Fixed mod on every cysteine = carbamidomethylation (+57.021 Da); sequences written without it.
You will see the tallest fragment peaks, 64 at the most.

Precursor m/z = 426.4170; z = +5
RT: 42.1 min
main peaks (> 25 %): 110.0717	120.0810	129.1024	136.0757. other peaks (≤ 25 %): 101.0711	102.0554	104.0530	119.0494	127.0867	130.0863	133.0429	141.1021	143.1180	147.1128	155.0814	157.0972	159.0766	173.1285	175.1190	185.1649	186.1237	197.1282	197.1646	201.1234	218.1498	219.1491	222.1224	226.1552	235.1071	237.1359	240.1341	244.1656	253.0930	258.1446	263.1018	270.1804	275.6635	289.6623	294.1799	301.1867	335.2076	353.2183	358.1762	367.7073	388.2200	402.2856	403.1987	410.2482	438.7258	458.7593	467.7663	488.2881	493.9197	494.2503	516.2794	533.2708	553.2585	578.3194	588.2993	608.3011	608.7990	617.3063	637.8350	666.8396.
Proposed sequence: EKLYDFVKTERDESSGPK, 99%
Modified residues: none; Precursor error: +0.1 ppm; Share of listed intensity explained: 67%; Backbone bonds with an ion: 9 of 17; Species: Homo sapiens; Measured neutral mass: 2127.049 Da; Residues whose order the peaks leave open: E1-K2, L3-D5, T9-S14
Peak annotations: 147.1128 [y1+], 244.1656 [y2+], 301.1867 [y3+], 388.2200 [y4+], 553.2585 [y10++], 617.3063 [y11++], 666.8396 [y12++], 493.9197 [y13+++], 258.1446 [b2+], 129.1024 [y1-H2O+], 130.0863 [y1-NH3+], 226.1552 [y2-H2O+], 608.3011 [y11-H2O++], 608.7990 [y11-NH3++], 240.1341 [b2-H2O+], 353.2183 [b3-H2O+], 516.2794 [b4-H2O+], 102.0554 [a1+], 127.0867 [int. GP-CO], 155.0814 [int. GP], 235.1071 [int. DF-CO], 263.1018 [int. DF], 120.0810 [imm. F], 136.0757 [imm. Y], 494.2503 [y13+++ iso1]

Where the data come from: The sample is from Homo sapiens. The proteins underwent trypsin digestion. The technique used to fragment the peptides was HCD.